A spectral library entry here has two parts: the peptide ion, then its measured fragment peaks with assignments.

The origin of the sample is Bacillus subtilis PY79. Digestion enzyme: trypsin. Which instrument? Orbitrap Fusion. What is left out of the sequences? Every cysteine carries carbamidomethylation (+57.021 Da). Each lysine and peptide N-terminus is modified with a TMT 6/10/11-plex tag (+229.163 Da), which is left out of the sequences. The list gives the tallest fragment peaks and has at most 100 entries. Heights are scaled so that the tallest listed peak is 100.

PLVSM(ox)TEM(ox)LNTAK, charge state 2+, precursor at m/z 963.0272
x = 259.268 | h = 100
x = 899.031 | h = 42
x = 230.171 | h = 40 | annotation = whole tag
x = 440.308 | h = 35 | annotation = b2
x = 539.377 | h = 27 | annotation = b3
x = 412.313 | h = 20 | annotation = a2
x = 376.277 | h = 16 | annotation = y1
x = 1258.686 | h = 16
x = 1638.922 | h = 16
x = 447.314 | h = 15 | annotation = y2
x = 511.382 | h = 14 | annotation = a3
x = 626.409 | h = 14 | annotation = b4
x = 1860.051 | h = 11
x = 939.536 | h = 11 | annotation = b7-CH4SO
x = 987.569 | h = 11 | annotation = y7-CH4SO
x = 662.405 | h = 10 | annotation = y4
x = 858.526 | h = 10 | annotation = y6-CH4SO
x = 548.362 | h = 10 | annotation = y3
x = 1779.034 | h = 8
x = 775.490 | h = 8 | annotation = y5
x = 1845.028 | h = 8
x = 863.994 | h = 7
x = 1022.573 | h = 7
x = 1171.653 | h = 7
x = 598.414 | h = 7 | annotation = a4
x = 1088.617 | h = 6 | annotation = y8-CH4SO
x = 1711.019 | h = 6
x = 1145.638 | h = 6
x = 810.494 | h = 6 | annotation = b6-CH4SO
x = 188.160 | h = 6
x = 1357.754 | h = 6
x = 911.541 | h = 5
x = 176.160 | h = 5
x = 709.446 | h = 5 | annotation = b5-CH4SO
x = 1669.958 | h = 5
x = 1249.701 | h = 4
x = 1567.885 | h = 4
x = 1135.657 | h = 4
x = 877.019 | h = 3
x = 1240.662 | h = 3
x = 1051.568 | h = 3 | annotation = y7
x = 1086.573 | h = 3 | annotation = b8-CH4SO
x = 716.416 | h = 3
x = 1322.689 | h = 3 | annotation = y10-CH4SO
x = 1754.009 | h = 3
x = 1096.586 | h = 3
x = 1621.911 | h = 3
x = 921.525 | h = 3
x = 556.404 | h = 3
x = 1790.984 | h = 3
x = 1003.536 | h = 2 | annotation = b7
x = 782.499 | h = 2
x = 773.446 | h = 2 | annotation = b5
x = 469.335 | h = 2
x = 1421.776 | h = 2
x = 1209.638 | h = 2
x = 1350.748 | h = 2
x = 1702.920 | h = 2
x = 889.532 | h = 2
x = 645.379 | h = 2 | annotation = y4-NH3
x = 1842.039 | h = 2
x = 1775.019 | h = 2
x = 602.372 | h = 2
x = 608.398 | h = 2 | annotation = b4-H2O
x = 327.224 | h = 2 | annotation = b1
x = 531.336 | h = 2 | annotation = y3-NH3
x = 456.327 | h = 2
x = 756.484 | h = 1
x = 969.558 | h = 1
x = 1470.834 | h = 1
x = 405.359 | h = 1
x = 890.523 | h = 1
x = 1199.651 | h = 1 | annotation = b9-CH4SO
x = 691.436 | h = 1
x = 830.495 | h = 1
x = 301.244 | h = 1
x = 681.452 | h = 1
x = 1235.650 | h = 1 | annotation = y9-CH4SO
x = 530.351 | h = 1 | annotation = y3-H2O
x = 975.540 | h = 1 | annotation = a7
x = 582.419 | h = 1
x = 273.213 | h = 1
x = 1071.580 | h = 1
x = 1313.717 | h = 1
x = 901.531 | h = 1
x = 731.424 | h = 1
x = 996.562 | h = 1
x = 229.167 | h = 1
x = 1307.671 | h = 1
x = 801.467 | h = 1
x = 1332.737 | h = 1
Estimated confidence: 99%

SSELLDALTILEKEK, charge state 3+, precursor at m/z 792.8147
x = 259.268 | h = 100
x = 2376.428 | h = 74 | annotation = precursor
x = 2219.298 | h = 50
x = 230.171 | h = 33 | annotation = whole tag
x = 874.474 | h = 23 | annotation = b6
x = 376.277 | h = 20 | annotation = y1
x = 1104.704 | h = 14 | annotation = y5
x = 945.512 | h = 13 | annotation = b7
x = 2201.281 | h = 12
x = 646.363 | h = 12 | annotation = b4
x = 505.320 | h = 11 | annotation = y2
x = 533.279 | h = 10 | annotation = b3
x = 1318.835 | h = 10 | annotation = y7
x = 991.620 | h = 9 | annotation = y4
x = 862.578 | h = 9 | annotation = y3
x = 120.081 | h = 8
x = 248.181 | h = 7
x = 672.379 | h = 7
x = 759.447 | h = 6 | annotation = b5
x = 1705.070 | h = 6
x = 2358.416 | h = 6
x = 557.352 | h = 6
x = 136.076 | h = 6
x = 652.389 | h = 5
x = 1217.785 | h = 5 | annotation = y6
x = 176.160 | h = 5
x = 110.072 | h = 5
x = 1058.595 | h = 5 | annotation = b8
x = 2147.268 | h = 4
x = 1502.960 | h = 4 | annotation = y9
x = 1345.832 | h = 4
x = 1531.917 | h = 4
x = 329.240 | h = 4
x = 285.157 | h = 4
x = 188.160 | h = 4
x = 1141.631 | h = 3 | annotation = b9-H2O
x = 301.245 | h = 3
x = 487.309 | h = 3 | annotation = y2-H2O
x = 1515.734 | h = 3
x = 1261.795 | h = 3
x = 489.361 | h = 3
x = 1385.699 | h = 3
x = 159.092 | h = 3
x = 1161.703 | h = 3
x = 834.492 | h = 3
x = 947.578 | h = 3
x = 1431.923 | h = 3 | annotation = y8
x = 1617.984 | h = 3 | annotation = y10
x = 1159.644 | h = 3 | annotation = b9
x = 317.203 | h = 3 | annotation = b1
x = 723.426 | h = 3
x = 732.445 | h = 2
x = 315.260 | h = 2
x = 442.324 | h = 2
x = 705.450 | h = 2
x = 1289.790 | h = 2
x = 259.123 | h = 2
x = 1472.734 | h = 2
x = 197.129 | h = 2
x = 603.405 | h = 2
x = 853.540 | h = 2
x = 2048.220 | h = 2
x = 2061.204 | h = 2
x = 404.235 | h = 2 | annotation = b2
x = 1087.661 | h = 2
x = 974.579 | h = 2
x = 2019.161 | h = 2
x = 752.485 | h = 2
x = 845.530 | h = 2
x = 1460.857 | h = 2
x = 256.145 | h = 2
x = 1731.072 | h = 2 | annotation = y11
x = 575.361 | h = 2
x = 1001.582 | h = 2
x = 169.134 | h = 2
x = 1274.796 | h = 2
x = 618.364 | h = 2 | annotation = a4
x = 505.283 | h = 2 | annotation = a3
x = 1060.657 | h = 2
x = 1612.826 | h = 2
x = 284.140 | h = 2
x = 1176.708 | h = 2
x = 386.169 | h = 2
x = 178.234 | h = 2
x = 1109.651 | h = 2
x = 911.052 | h = 2
x = 312.156 | h = 2
x = 1845.143 | h = 2
x = 1547.940 | h = 2
x = 229.119 | h = 2
x = 102.055 | h = 2 | annotation = Imm-E
x = 703.348 | h = 2
x = 903.462 | h = 2
x = 1573.938 | h = 1
x = 977.632 | h = 1
x = 215.140 | h = 1
x = 1254.717 | h = 1 | annotation = b10-H2O
x = 175.119 | h = 1
x = 1099.624 | h = 1
x = 315.131 | h = 1
Estimated confidence: 99%

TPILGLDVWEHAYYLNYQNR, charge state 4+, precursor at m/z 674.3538
x = 541.357 | h = 100 | annotation = b3
x = 331.219 | h = 56 | annotation = b1
x = 711.463 | h = 56 | annotation = b5
x = 1133.540 | h = 55 | annotation = y8
x = 1204.576 | h = 52 | annotation = y9
x = 694.329 | h = 43 | annotation = y5
x = 259.267 | h = 41
x = 659.467 | h = 38
x = 1341.637 | h = 35 | annotation = y10
x = 1561.864 | h = 33 | annotation = b12
x = 513.362 | h = 32 | annotation = a3
x = 136.076 | h = 32 | annotation = Imm-Y
x = 376.277 | h = 30
x = 938.414 | h = 30
x = 970.476 | h = 28 | annotation = y7
x = 1490.824 | h = 27 | annotation = b11
x = 110.072 | h = 26 | annotation = Imm-H
x = 1108.521 | h = 25
x = 654.441 | h = 25 | annotation = b4
x = 807.413 | h = 23 | annotation = y6
x = 580.286 | h = 23 | annotation = y4
x = 489.362 | h = 23
x = 939.574 | h = 22 | annotation = b7
x = 1353.762 | h = 22 | annotation = b10
x = 920.405 | h = 22
x = 230.171 | h = 21 | annotation = whole tag
x = 1724.924 | h = 20 | annotation = b13
x = 1005.495 | h = 19
x = 159.092 | h = 18 | annotation = Imm-W
x = 400.276 | h = 16 | annotation = a2
x = 851.382 | h = 16
x = 286.141 | h = 15 | annotation = internal GLD
x = 1038.642 | h = 15 | annotation = b8
x = 384.246 | h = 13
x = 417.222 | h = 13 | annotation = y3
x = 209.104 | h = 12 | annotation = internal HA
x = 1250.596 | h = 11
x = 143.118 | h = 11 | annotation = internal LG-CO
x = 1470.678 | h = 10 | annotation = y11
x = 175.119 | h = 10 | annotation = y1
x = 1116.518 | h = 9 | annotation = y8-NH3
x = 772.552 | h = 9
x = 1033.489 | h = 9
x = 742.433 | h = 9
x = 602.446 | h = 9
x = 303.224 | h = 8 | annotation = a1
x = 677.303 | h = 8 | annotation = y5-NH3
x = 1656.747 | h = 8 | annotation = y12
x = 248.182 | h = 7
x = 1462.828 | h = 7 | annotation = a11
x = 171.113 | h = 7 | annotation = internal LG
x = 267.109 | h = 7 | annotation = internal EH
x = 738.323 | h = 7
x = 746.418 | h = 7
x = 1696.933 | h = 6 | annotation = a13
x = 953.449 | h = 6 | annotation = y7-NH3
x = 178.234 | h = 6
x = 1224.721 | h = 6 | annotation = b9
x = 589.319 | h = 6
x = 453.189 | h = 6 | annotation = internal WEH
x = 366.142 | h = 6
x = 2197.359 | h = 6
x = 338.147 | h = 6 | annotation = internal EHA
x = 287.193 | h = 6
x = 1090.509 | h = 5
x = 289.163 | h = 5 | annotation = y2
x = 176.160 | h = 5
x = 187.108 | h = 5
x = 1187.556 | h = 5 | annotation = y9-NH3
x = 272.136 | h = 5 | annotation = y2-NH3
x = 400.195 | h = 5 | annotation = y3-NH3
x = 1179.556 | h = 5
x = 377.240 | h = 5
x = 2040.970 | h = 5 | annotation = y16
x = 1871.854 | h = 4
x = 626.446 | h = 4 | annotation = a4
x = 667.286 | h = 4
x = 1054.493 | h = 4
x = 120.081 | h = 4
x = 901.388 | h = 4
x = 908.426 | h = 4
x = 249.099 | h = 4 | annotation = internal EH-H2O
x = 368.682 | h = 4
x = 855.517 | h = 4
x = 1186.593 | h = 4
x = 790.389 | h = 4 | annotation = y6-NH3
x = 1533.865 | h = 4 | annotation = a12
x = 736.356 | h = 4
x = 181.109 | h = 4 | annotation = internal HA-CO
x = 316.130 | h = 4 | annotation = internal WE
x = 1324.614 | h = 4 | annotation = y10-NH3
x = 1051.500 | h = 3
x = 1071.491 | h = 3
x = 787.383 | h = 3
x = 1453.652 | h = 3 | annotation = y11-NH3
x = 354.158 | h = 3
x = 366.271 | h = 3
x = 428.271 | h = 3 | annotation = b2
x = 590.278 | h = 3
x = 971.652 | h = 3
Estimated confidence: 99%

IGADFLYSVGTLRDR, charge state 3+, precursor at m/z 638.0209
x = 259.268 | h = 100
x = 586.342 | h = 59 | annotation = b4
x = 1912.060 | h = 54 | annotation = precursor
x = 733.410 | h = 53 | annotation = b5
x = 230.171 | h = 40 | annotation = whole tag
x = 846.494 | h = 34 | annotation = b6
x = 175.119 | h = 34 | annotation = y1
x = 120.081 | h = 32 | annotation = Imm-F
x = 1144.720 | h = 27
x = 433.299 | h = 26
x = 136.076 | h = 25 | annotation = Imm-Y
x = 248.182 | h = 21
x = 376.277 | h = 20
x = 1257.806 | h = 19
x = 290.147 | h = 18 | annotation = y2
x = 1326.720 | h = 16 | annotation = y11
x = 1640.925 | h = 16
x = 546.383 | h = 16
x = 1030.634 | h = 15
x = 1754.927 | h = 14
x = 1736.930 | h = 13
x = 1116.725 | h = 13
x = 700.376 | h = 12 | annotation = y6-NH3
x = 886.478 | h = 12 | annotation = y8-NH3
x = 1049.541 | h = 12 | annotation = y9-NH3
x = 1753.924 | h = 11
x = 1328.841 | h = 11
x = 315.260 | h = 10 | annotation = a1
x = 1569.810 | h = 10 | annotation = y14
x = 110.072 | h = 9
x = 1665.962 | h = 9
x = 572.362 | h = 8
x = 705.415 | h = 8 | annotation = a5
x = 818.500 | h = 8 | annotation = a6
x = 1066.566 | h = 8 | annotation = y9
x = 343.255 | h = 7 | annotation = b1
x = 1622.915 | h = 7 | annotation = b13
x = 892.455 | h = 7
x = 1009.559 | h = 6 | annotation = b7
x = 471.314 | h = 6 | annotation = b3
x = 1078.578 | h = 6 | annotation = b8-H2O
x = 729.392 | h = 6
x = 1096.590 | h = 6 | annotation = b8
x = 903.502 | h = 6 | annotation = y8
x = 799.446 | h = 5 | annotation = y7-NH3
x = 657.415 | h = 5
x = 272.136 | h = 5 | annotation = y2-H2O
x = 1006.535 | h = 5
x = 1580.810 | h = 5
x = 145.098 | h = 5
x = 221.077 | h = 5
x = 1152.607 | h = 4
x = 543.291 | h = 4
x = 176.160 | h = 4
x = 816.471 | h = 4 | annotation = y7
x = 401.190 | h = 4
x = 1456.901 | h = 4
x = 188.160 | h = 4
x = 717.403 | h = 4 | annotation = y6
x = 1002.639 | h = 4
x = 400.277 | h = 4 | annotation = b2
x = 203.067 | h = 4
x = 1894.046 | h = 4
x = 628.905 | h = 4
x = 843.473 | h = 4
x = 1395.688 | h = 4
x = 489.362 | h = 4
x = 699.392 | h = 4 | annotation = y6-H2O
x = 1482.793 | h = 4
x = 178.230 | h = 4
x = 558.363 | h = 4
x = 943.600 | h = 4
x = 642.361 | h = 4
x = 173.093 | h = 4
x = 244.094 | h = 3 | annotation = internal GAD
x = 244.141 | h = 3
x = 1346.872 | h = 3
x = 1055.590 | h = 3
x = 885.493 | h = 3 | annotation = y8-H2O
x = 1682.891 | h = 3
x = 1126.708 | h = 3
x = 1048.555 | h = 3 | annotation = y9-H2O
x = 1308.707 | h = 3 | annotation = y11-H2O
x = 101.071 | h = 3
x = 230.114 | h = 3
x = 1365.717 | h = 3
x = 868.465 | h = 3
x = 1298.678 | h = 3
x = 673.439 | h = 3
x = 315.178 | h = 3
x = 273.120 | h = 3 | annotation = y2-NH3
x = 798.460 | h = 2 | annotation = y7-H2O
x = 820.468 | h = 2
x = 1364.714 | h = 2
x = 889.533 | h = 2
x = 1024.548 | h = 2
x = 199.120 | h = 2
x = 159.113 | h = 2
x = 159.092 | h = 2
x = 157.134 | h = 2
Estimated confidence: 99%

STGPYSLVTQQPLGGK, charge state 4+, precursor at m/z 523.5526
x = 490.320 | h = 100 | annotation = y3
x = 700.457 | h = 84 | annotation = y5
x = 475.273 | h = 83 | annotation = b3
x = 259.267 | h = 67
x = 804.411 | h = 63 | annotation = b6-H2O
x = 822.422 | h = 61 | annotation = b6
x = 735.389 | h = 29 | annotation = b5
x = 935.505 | h = 27 | annotation = b7
x = 248.181 | h = 26
x = 376.277 | h = 25 | annotation = y1
x = 230.171 | h = 25 | annotation = whole tag
x = 603.404 | h = 23 | annotation = y4
x = 707.395 | h = 21 | annotation = a5
x = 433.298 | h = 20 | annotation = y2
x = 917.493 | h = 15 | annotation = b7-H2O
x = 230.114 | h = 15 | annotation = internal TQ
x = 889.502 | h = 15
x = 460.253 | h = 13
x = 136.076 | h = 13 | annotation = Imm-Y
x = 810.505 | h = 10
x = 572.326 | h = 10 | annotation = b4
x = 811.491 | h = 10 | annotation = y6-NH3
x = 183.150 | h = 10 | annotation = internal PL-CO
x = 239.154 | h = 10
x = 110.072 | h = 9
x = 794.427 | h = 9 | annotation = a6
x = 1569.003 | h = 9
x = 1270.852 | h = 9
x = 1034.573 | h = 9 | annotation = b8
x = 101.071 | h = 8 | annotation = Imm-Q
x = 201.124 | h = 7 | annotation = internal SL
x = 358.173 | h = 7 | annotation = internal TQQ
x = 660.351 | h = 6
x = 418.251 | h = 6 | annotation = b2
x = 907.508 | h = 6 | annotation = a7
x = 257.125 | h = 6 | annotation = internal QQ
x = 1059.713 | h = 6
x = 776.416 | h = 6
x = 1135.623 | h = 6 | annotation = b9
x = 1090.652 | h = 6
x = 488.310 | h = 5
x = 1100.686 | h = 5
x = 912.533 | h = 5
x = 829.557 | h = 5
x = 173.129 | h = 5 | annotation = internal SL-CO
x = 1568.890 | h = 5
x = 1213.771 | h = 5
x = 473.331 | h = 5
x = 889.470 | h = 5
x = 175.119 | h = 4
x = 1171.570 | h = 4
x = 240.099 | h = 4
x = 317.203 | h = 4 | annotation = b1
x = 239.115 | h = 4
x = 311.172 | h = 4
x = 494.305 | h = 4
x = 377.158 | h = 4
x = 1310.678 | h = 4
x = 195.077 | h = 3
x = 447.278 | h = 3 | annotation = a3
x = 1054.668 | h = 3
x = 341.147 | h = 3
x = 176.160 | h = 3
x = 183.113 | h = 3 | annotation = internal SL-H2O
x = 530.862 | h = 3
x = 671.910 | h = 3
x = 460.317 | h = 3
x = 119.082 | h = 3
x = 1099.601 | h = 3
x = 570.382 | h = 3
x = 330.146 | h = 3
x = 178.233 | h = 3
x = 365.219 | h = 3
x = 583.626 | h = 3
x = 862.538 | h = 3
x = 211.145 | h = 3 | annotation = internal PL
x = 146.093 | h = 3
x = 247.141 | h = 2
x = 1112.728 | h = 2
x = 640.385 | h = 2
x = 728.451 | h = 2
x = 212.104 | h = 2 | annotation = internal TQ-H2O
x = 343.255 | h = 2
x = 1057.621 | h = 2 | annotation = y8
x = 150.112 | h = 2
x = 620.363 | h = 2
x = 920.470 | h = 2
x = 571.366 | h = 2
x = 1117.607 | h = 2 | annotation = b9-H2O
x = 587.404 | h = 2
x = 425.775 | h = 2
x = 365.166 | h = 2
x = 443.280 | h = 2
x = 358.740 | h = 2
x = 252.135 | h = 2
x = 185.165 | h = 2
x = 658.398 | h = 2
x = 632.357 | h = 2
x = 1016.564 | h = 2 | annotation = b8-H2O
x = 615.281 | h = 2
Estimated confidence: 99%

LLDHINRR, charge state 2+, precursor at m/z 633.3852
x = 259.265 | h = 100
x = 571.367 | h = 63 | annotation = b3
x = 1265.764 | h = 48 | annotation = precursor
x = 1248.741 | h = 43
x = 175.119 | h = 42 | annotation = y1
x = 230.170 | h = 38 | annotation = whole tag
x = 708.426 | h = 29 | annotation = b4
x = 695.408 | h = 28 | annotation = y5
x = 1205.735 | h = 22
x = 678.381 | h = 21 | annotation = y5-NH3
x = 555.337 | h = 20
x = 1090.620 | h = 19
x = 248.181 | h = 17
x = 539.306 | h = 16
x = 315.260 | h = 15 | annotation = a1
x = 343.255 | h = 15 | annotation = b1
x = 951.544 | h = 13
x = 635.376 | h = 12
x = 935.548 | h = 11 | annotation = b6
x = 1049.627 | h = 10
x = 1230.731 | h = 10
x = 521.296 | h = 10 | annotation = internal HINR
x = 110.071 | h = 10 | annotation = Imm-H
x = 1091.653 | h = 8 | annotation = b7
x = 955.544 | h = 8
x = 1107.634 | h = 8
x = 1047.603 | h = 8
x = 456.339 | h = 7 | annotation = b2
x = 821.510 | h = 7 | annotation = b5
x = 176.160 | h = 6
x = 653.386 | h = 6
x = 1187.725 | h = 6
x = 1073.599 | h = 6
x = 624.382 | h = 6 | annotation = precursor-H2O(2+)
x = 1030.588 | h = 5
x = 933.521 | h = 5
x = 247.197 | h = 5
x = 188.160 | h = 5
x = 680.430 | h = 5 | annotation = a4
x = 612.377 | h = 4
x = 1201.732 | h = 4
x = 178.233 | h = 4
x = 1109.659 | h = 4
x = 376.276 | h = 4
x = 1074.630 | h = 4 | annotation = b7-NH3
x = 251.151 | h = 3
x = 473.366 | h = 3
x = 479.272 | h = 3
x = 366.178 | h = 3 | annotation = internal LDH
x = 749.409 | h = 3
x = 159.133 | h = 3
x = 793.407 | h = 3 | annotation = y6-NH3
x = 916.501 | h = 3
x = 767.417 | h = 3
x = 158.092 | h = 3 | annotation = y1-NH3
x = 661.354 | h = 3
x = 906.498 | h = 3 | annotation = y7-NH3
x = 1032.609 | h = 3
x = 499.382 | h = 3
x = 271.152 | h = 3
x = 112.087 | h = 3 | annotation = Imm-R-NH3
x = 793.515 | h = 3 | annotation = a5
x = 1019.573 | h = 2
x = 858.492 | h = 2
x = 1063.659 | h = 2 | annotation = a7
x = 223.156 | h = 2
x = 923.515 | h = 2 | annotation = y7
x = 550.300 | h = 2
x = 1013.562 | h = 2
x = 1066.618 | h = 2
x = 1065.615 | h = 2
x = 862.487 | h = 2
x = 116.071 | h = 2
x = 499.307 | h = 2
x = 541.321 | h = 2 | annotation = y4-NH3
x = 411.210 | h = 2
x = 663.379 | h = 2
x = 617.366 | h = 2
x = 157.108 | h = 2 | annotation = y1-H2O
x = 428.236 | h = 2 | annotation = y3-NH3
x = 254.125 | h = 2
x = 331.220 | h = 2 | annotation = y2
x = 891.500 | h = 2
x = 1089.625 | h = 2
x = 143.118 | h = 2
x = 810.434 | h = 2 | annotation = y6
x = 554.842 | h = 2
x = 340.719 | h = 2
x = 516.813 | h = 2
x = 690.414 | h = 2 | annotation = b4-H2O
x = 1072.607 | h = 2
x = 259.187 | h = 2
x = 761.438 | h = 2
x = 569.345 | h = 2
x = 532.334 | h = 1
x = 545.808 | h = 1
x = 654.334 | h = 1
x = 468.310 | h = 1
x = 1029.597 | h = 1
x = 618.350 | h = 1
Estimated confidence: 99%